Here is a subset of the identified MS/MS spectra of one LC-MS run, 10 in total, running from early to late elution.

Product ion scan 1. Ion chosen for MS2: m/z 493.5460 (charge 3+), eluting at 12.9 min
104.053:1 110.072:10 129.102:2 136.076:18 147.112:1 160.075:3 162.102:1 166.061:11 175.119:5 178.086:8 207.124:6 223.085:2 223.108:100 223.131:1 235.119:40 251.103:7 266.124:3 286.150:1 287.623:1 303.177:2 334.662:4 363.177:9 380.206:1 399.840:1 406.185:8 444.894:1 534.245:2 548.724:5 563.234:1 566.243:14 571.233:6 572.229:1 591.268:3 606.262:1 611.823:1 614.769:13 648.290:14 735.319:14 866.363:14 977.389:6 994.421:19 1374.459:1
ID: SYPHQMSGGQCQR
Confidence: fairly confident, 90%
Source protein: ABC transporter related protein (Pden_1668, A1B2M1)
Ion assignments: 223.108 a2; 235.119 PH internal; 994.421 y9; 136.076 imm(Y); 735.319 y7; 566.243 y10^2; 866.363 y8; 648.290 y6; 614.769 y11^2; 110.072 imm(H); 363.177 PHQ internal; 406.185 y3; 251.103 b2; 977.389 y9-17; 207.124 PH-28 internal; 175.119 y1; 591.268 y5; 266.124 HQ internal; 303.177 y2; 534.245 y4; 606.262 y11-17^2; 286.150 y2-17; 104.053 imm(M); 287.623 y5-17^2

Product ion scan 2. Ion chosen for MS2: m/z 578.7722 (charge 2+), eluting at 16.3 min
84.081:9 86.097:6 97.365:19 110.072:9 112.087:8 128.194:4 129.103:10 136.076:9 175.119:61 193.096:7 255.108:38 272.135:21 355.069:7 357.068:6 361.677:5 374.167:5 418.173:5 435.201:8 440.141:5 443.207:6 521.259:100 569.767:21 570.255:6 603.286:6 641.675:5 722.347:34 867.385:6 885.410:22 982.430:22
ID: DRYPAYTDR
Confidence: confident, 99%
Chemical formula: C50H73N15O17; Monoisotopic mass: 1155.5309 Da; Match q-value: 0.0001; Source protein: Methylenetetrahydrofolate--tRNA-(uracil-5-)-methyltransferase TrmFO (trmFO, A1B9F0)
Ion assignments: 521.259 y8^2; 175.119 y1; 255.108 b2-17; 722.347 y6; 885.410 y7; 982.430 b8; 569.767 parent-18^2; 272.135 b2; 136.076 imm(Y); 435.201 b3; 112.087 imm(R-17); 603.286 b5; 570.255 parent-17^2; 443.207 y7^2; 374.167 y3-17; 418.173 b3-17; 361.677 y6^2

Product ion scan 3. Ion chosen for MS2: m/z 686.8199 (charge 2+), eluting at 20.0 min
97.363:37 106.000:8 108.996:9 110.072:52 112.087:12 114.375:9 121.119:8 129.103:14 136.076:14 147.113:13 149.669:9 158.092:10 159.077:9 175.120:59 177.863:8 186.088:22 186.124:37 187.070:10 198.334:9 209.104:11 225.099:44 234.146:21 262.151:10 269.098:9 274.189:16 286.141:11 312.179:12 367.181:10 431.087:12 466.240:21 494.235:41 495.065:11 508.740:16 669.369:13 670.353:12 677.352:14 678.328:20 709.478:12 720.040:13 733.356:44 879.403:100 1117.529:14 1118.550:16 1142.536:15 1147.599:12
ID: ADVAHPCSQMVSK
Confidence: fairly confident, 90%
Source protein: ABC polyamine transporter, periplasmic substrate-binding protein (Pden_4502, A1BAM2)
Ion assignments: 879.403 y8; 110.072 imm(H); 494.235 b5; 234.146 y2; 466.240 a5; 508.740 y9^2; 129.103 y1-18; 147.113 y1; 286.141 b3; 187.070 b2; 159.077 a2

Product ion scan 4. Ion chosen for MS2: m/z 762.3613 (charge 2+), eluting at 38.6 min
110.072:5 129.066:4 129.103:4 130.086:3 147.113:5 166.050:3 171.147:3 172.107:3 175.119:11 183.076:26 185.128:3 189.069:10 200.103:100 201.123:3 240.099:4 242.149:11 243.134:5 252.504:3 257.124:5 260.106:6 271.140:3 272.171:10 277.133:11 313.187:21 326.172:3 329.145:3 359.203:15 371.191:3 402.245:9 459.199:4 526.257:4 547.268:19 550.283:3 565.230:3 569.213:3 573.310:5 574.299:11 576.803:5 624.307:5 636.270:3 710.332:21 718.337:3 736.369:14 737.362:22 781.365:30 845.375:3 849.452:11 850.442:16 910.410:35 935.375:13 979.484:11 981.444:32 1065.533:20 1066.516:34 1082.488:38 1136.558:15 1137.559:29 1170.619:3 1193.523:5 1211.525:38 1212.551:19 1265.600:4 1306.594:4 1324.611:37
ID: AQLETAEAYGMSPR
Confidence: confident, 99%
Chemical formula: C64H102N18O23S; Monoisotopic mass: 1522.7086 Da; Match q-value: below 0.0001; Source protein: Amino acid ABC transporter membrane protein 1, PAAT family (Pden_3704, A1B8C7)
Ion assignments: 200.103 b2; 1082.488 y10; 1211.525 y11; 1324.611 y12; 910.410 y8; 981.444 y9; 781.365 y7; 183.076 b2-17; 710.332 y6; 313.187 b3; 547.268 y5; 359.203 y3; 175.119 y1; 242.149 QL internal; 189.069 GM internal; 272.171 y2; 243.134 LE internal; 1193.523 y11-18; 1306.594 y12-18; 526.257 b5-17; 371.191 QLE internal; 172.107 a2; 718.337 y13-17^2

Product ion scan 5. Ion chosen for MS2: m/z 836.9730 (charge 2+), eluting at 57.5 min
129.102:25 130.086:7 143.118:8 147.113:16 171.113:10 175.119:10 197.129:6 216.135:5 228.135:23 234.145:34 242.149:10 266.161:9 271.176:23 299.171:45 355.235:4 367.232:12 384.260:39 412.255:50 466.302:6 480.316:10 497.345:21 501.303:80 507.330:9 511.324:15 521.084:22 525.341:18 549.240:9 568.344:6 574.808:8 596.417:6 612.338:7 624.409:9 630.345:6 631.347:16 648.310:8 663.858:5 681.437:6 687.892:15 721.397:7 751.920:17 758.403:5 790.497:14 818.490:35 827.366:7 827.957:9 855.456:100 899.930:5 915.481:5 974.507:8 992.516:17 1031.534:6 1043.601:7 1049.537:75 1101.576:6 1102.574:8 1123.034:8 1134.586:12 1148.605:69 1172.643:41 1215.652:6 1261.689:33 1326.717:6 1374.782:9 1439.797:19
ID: GLGALIVGHPQEPGLSK
Confidence: confident, 99%
Chemical formula: C75H125N21O22; Monoisotopic mass: 1671.9308 Da; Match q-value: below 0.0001; Source protein: Dihydroorotase (Pden_2554, A1B547)
Ion assignments: 855.456 y8; 501.303 y5; 1049.537 y10; 1148.605 y11; 412.255 b5; 299.171 b4; 1172.643 b12; 384.260 a5; 818.490 b9; 234.145 y2; 1261.689 y12; 129.102 y1-18; 228.135 b3; 271.176 a4; 497.345 a6; 1439.797 b15; 525.341 b6; 992.516 y9; 751.920 y15^2; 631.347 y12^2; 147.113 y1; 687.892 y13^2; 790.497 a9; 171.113 b2; 242.149 LGA internal; 1374.782 y13; 624.409 b7; 507.330 b6-18; 143.118 a2; 974.507 y9-18; 574.808 y11^2; 612.338 y6-18; 130.086 y1-17; 1043.601 b11; 630.345 y6; 1326.717 b14; 596.417 a7; 1031.534 y10-18; 663.858 b14^2; 216.135 y2-18; 758.403 y7; 355.235 LGAL internal

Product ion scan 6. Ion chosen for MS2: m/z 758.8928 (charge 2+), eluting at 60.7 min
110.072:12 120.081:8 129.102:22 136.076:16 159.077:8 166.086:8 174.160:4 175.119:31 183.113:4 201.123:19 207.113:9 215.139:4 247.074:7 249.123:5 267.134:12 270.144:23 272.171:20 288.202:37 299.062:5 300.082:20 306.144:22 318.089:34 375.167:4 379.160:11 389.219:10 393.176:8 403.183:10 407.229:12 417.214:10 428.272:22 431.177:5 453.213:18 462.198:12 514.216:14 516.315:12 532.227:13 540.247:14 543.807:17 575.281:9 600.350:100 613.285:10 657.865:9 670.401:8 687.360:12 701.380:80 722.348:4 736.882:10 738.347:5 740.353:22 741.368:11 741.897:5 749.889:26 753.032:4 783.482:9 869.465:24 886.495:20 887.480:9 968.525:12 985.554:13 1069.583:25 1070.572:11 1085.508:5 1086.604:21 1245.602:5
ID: DSDITVCILERPR
Confidence: fairly confident, 90%
Source protein: Fructose-1,6-bisphosphatase (Pden_1876, A1B377)
Ion assignments: 600.350 y10^2; 701.380 y12^2; 318.089 b3; 175.119 y1; 749.889 parent-18^2; 1069.583 y9-17; 869.465 y7-17; 428.272 y3; 1086.604 y9; 300.082 b3-18; 886.495 y7; 272.171 y2; 201.123 TV internal; 543.807 y9^2; 514.216 b5-18; 532.227 b5; 985.554 y8; 968.525 y8-17; 417.214 ITVC internal; 403.183 a4; 613.285 b6-18; 657.865 y11^2; 783.482 y6; 670.401 y5; 431.177 b4; 1245.602 b11; 215.139 IT internal; 183.113 TV-18 internal

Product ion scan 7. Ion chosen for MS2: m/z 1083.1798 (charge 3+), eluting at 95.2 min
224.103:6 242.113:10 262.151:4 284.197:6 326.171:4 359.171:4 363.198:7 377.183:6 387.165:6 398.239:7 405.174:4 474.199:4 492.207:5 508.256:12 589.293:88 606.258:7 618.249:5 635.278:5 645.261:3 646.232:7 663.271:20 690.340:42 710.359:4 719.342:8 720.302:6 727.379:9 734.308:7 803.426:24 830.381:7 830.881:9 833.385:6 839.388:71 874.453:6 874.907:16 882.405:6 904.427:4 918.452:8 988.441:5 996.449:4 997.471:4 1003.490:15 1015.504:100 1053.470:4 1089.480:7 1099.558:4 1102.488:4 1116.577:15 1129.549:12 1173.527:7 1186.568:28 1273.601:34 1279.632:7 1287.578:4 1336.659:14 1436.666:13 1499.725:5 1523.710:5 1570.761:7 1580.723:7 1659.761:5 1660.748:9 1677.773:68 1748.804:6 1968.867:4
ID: AIVNPTMFELYGYAPGSYSGNPDLTPETSR
Confidence: confident, 99%
Chemical formula: C145H215N35O48S; Monoisotopic mass: 3246.5179 Da; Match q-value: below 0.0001; Source protein: TonB-dependent receptor (Pden_4382, A1BAA2)
Ion assignments: 1015.504 y9; 589.293 y5; 839.388 y16^2; 1677.773 y16; 690.340 y6; 1273.601 y12; 1186.568 y11; 803.426 y7; 874.907 y17^2; 1003.490 b9; 1116.577 b10; 1336.659 b12; 1436.666 y13; 1129.549 y10; 508.256 y9^2; 242.113 PGS internal; 727.379 b7; 830.881 y16-17^2; 1660.748 y16-17; 918.452 y8; 719.342 PTMFEL internal; 606.258 PTMFE internal; 1580.723 y15; 363.198 y3; 1570.761 b14; 1279.632 b11; 398.239 b4; 830.381 y16-18^2; 1748.804 y17; 284.197 b3; 874.453 b8; 224.103 PGS-18 internal; 492.207 PGSYS internal; 1499.725 b13; 1659.761 y16-18; 710.359 b7-17; 326.171 PDL internal; 262.151 y2; 405.174 PGSY internal; 1099.558 b10-17

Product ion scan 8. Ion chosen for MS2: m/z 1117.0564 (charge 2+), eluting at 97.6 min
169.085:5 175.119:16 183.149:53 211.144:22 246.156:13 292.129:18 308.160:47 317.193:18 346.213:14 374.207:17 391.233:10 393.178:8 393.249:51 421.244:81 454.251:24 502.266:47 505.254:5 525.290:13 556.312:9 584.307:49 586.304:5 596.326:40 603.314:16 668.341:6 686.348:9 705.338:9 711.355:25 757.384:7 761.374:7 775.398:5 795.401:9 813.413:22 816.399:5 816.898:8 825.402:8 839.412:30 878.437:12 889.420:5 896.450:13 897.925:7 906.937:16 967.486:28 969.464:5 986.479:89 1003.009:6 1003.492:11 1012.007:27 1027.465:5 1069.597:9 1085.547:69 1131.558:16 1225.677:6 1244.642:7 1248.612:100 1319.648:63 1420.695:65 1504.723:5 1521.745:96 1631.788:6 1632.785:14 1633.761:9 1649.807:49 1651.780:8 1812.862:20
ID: [-17.0265]-QVPIYQTTAYVFQDAAHAAR
Confidence: confident, 99%
Chemical formula: C102H149N27O30; Monoisotopic mass: 2232.0964 Da; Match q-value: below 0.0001; Source protein: O-acetylhomoserine sulfhydrolase (Pden_1933, A1B3D2)
Ion assignments: 1248.612 y11; 1521.745 y14; 986.479 y9; 421.244 b4; 1085.547 y10; 1420.695 y13; 1319.648 y12; 183.149 PI-28 internal; 393.249 a4; 584.307 b5; 1649.807 y15; 502.266 PIYQ internal; 308.160 b3; 596.326 y6; 839.412 y8; 967.486 b9-18; 1012.007 y18^2; 711.355 y7; 454.251 y4; 211.144 PI internal; 813.413 b7; 1812.862 y16; 292.129 YQ internal; 317.193 y3; 374.207 PIY internal; 603.314 PIYQT internal; 175.119 y1; 906.937 y16^2; 1632.785 y15-17; 896.450 b8-18; 525.290 y5; 246.156 y2; 1003.492 y18-17^2; 556.312 a5; 795.401 b7-18; 816.898 y15-17^2; 393.178 YQT internal; 825.402 y15^2; 897.925 y16-18^2; 761.374 y14^2; 1631.788 y15-18; 816.399 y15-18^2

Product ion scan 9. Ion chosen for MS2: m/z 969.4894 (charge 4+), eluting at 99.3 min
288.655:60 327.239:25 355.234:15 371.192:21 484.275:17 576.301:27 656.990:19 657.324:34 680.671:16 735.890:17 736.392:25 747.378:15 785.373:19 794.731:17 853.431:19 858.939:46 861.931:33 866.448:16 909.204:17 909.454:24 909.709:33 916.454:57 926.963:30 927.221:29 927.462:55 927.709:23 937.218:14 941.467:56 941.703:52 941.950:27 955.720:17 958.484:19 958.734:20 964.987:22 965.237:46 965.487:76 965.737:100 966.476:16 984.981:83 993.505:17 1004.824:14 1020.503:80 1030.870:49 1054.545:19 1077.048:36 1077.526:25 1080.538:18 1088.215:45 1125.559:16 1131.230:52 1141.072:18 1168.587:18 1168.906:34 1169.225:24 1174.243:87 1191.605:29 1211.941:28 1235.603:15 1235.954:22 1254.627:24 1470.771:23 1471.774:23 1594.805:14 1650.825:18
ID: LGALEEGDLRPENVTQIAHDLNVTEQEVIDMNRR
Confidence: fairly confident, 90%
Chemical formula: C162H268N50O58S; Monoisotopic mass: 3873.9279 Da; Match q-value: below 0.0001; Source protein: RNA polymerase sigma factor RpoH (rpoH, A1B464)
Ion assignments: 965.737 parent-17^4 13C2; 1174.243 y30^3; 984.981 y16^2; 1020.503 y17^2; 965.487 parent-17^4 13C; 288.655 y4^2; 916.454 y15^2; 1131.230 y29^3; 1030.870 y26^3; 965.237 parent-17^4; 858.939 y14^2; 1088.215 y28^3; 1077.048 y18^2; 657.324 y16^3 13C; 861.931 b16^2; 909.709 y31^4 13C2; 926.963 y32^4; 1191.605 y20^2; 927.221 y32^4 13C; 1211.941 y31^3; 576.301 y4; 327.239 a4; 909.454 y31^4 13C; 1254.627 y33^3; 964.987 parent-18^4; 371.192 GALE internal; 1054.545 b10; 853.431 b16-17^2; 656.990 y16^3; 785.373 b8; 1141.072 y19^2; 794.731 y20^3; 484.275 b5; 909.204 y31^4; 680.671 y17^3; 747.378 b14^2; 1235.603 y32^3; 355.234 b4; 1594.805 b15

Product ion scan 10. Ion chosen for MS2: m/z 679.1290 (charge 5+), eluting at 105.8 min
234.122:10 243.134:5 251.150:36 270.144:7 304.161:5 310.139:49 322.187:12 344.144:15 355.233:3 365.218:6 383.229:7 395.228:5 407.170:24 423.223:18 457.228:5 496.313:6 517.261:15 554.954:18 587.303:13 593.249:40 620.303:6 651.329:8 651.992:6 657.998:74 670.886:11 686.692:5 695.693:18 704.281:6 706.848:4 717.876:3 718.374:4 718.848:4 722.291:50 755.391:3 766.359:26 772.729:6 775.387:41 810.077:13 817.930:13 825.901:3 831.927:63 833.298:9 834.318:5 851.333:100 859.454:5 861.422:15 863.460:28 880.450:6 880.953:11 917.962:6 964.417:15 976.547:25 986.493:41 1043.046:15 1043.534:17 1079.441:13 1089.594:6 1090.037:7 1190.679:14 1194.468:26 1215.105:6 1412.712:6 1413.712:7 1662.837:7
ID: LHAAYFRPGGVHQDLPPDLLDDIEEWCER
Confidence: fairly confident, 90%
Source protein: NADH-quinone oxidoreductase subunit D (nuoD, A1B495)
Ion assignments: 851.333 y6; 657.998 b18^3; 831.927 b15^2; 722.291 y5; 310.139 PPD internal; 775.387 b14^2; 986.493 b18^2; 593.249 y4; 251.150 b2; 1194.468 y9; 407.170 y3; 695.693 b19^3; 554.954 b15^3; 423.223 DLPP internal; 517.261 b14^3; 964.417 y7; 344.144 LDD internal; 587.303 b16^3; 1079.441 y8; 810.077 b22^3; 322.187 b3; 880.953 b16^2 13C; 651.329 PPDLLD internal; 1662.837 b15; 880.450 b16^2; 704.281 y5-18; 304.161 y2; 243.134 IE internal; 859.454 b7; 457.228 DLLD internal; 718.374 b13^2 13C; 717.876 b13^2

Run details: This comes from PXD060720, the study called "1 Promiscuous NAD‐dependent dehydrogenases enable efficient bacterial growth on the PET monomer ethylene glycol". The sample derives from Paracoccus denitrificans SD1. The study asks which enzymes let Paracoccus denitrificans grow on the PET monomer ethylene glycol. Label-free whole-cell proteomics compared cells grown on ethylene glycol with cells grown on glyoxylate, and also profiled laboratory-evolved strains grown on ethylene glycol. Cell pellets lysed in detergent with heat and sonication, reduced (TCEP), alkylated (iodoacetamide), SP3 cleanup and tryptic digest, C18 desalting; nanoLC C18 reversed-phase, Orbitrap, data-independent acquisition. Digested with trypsin. MS instrument: Orbitrap Exploris 480 | fragmentation: HCD.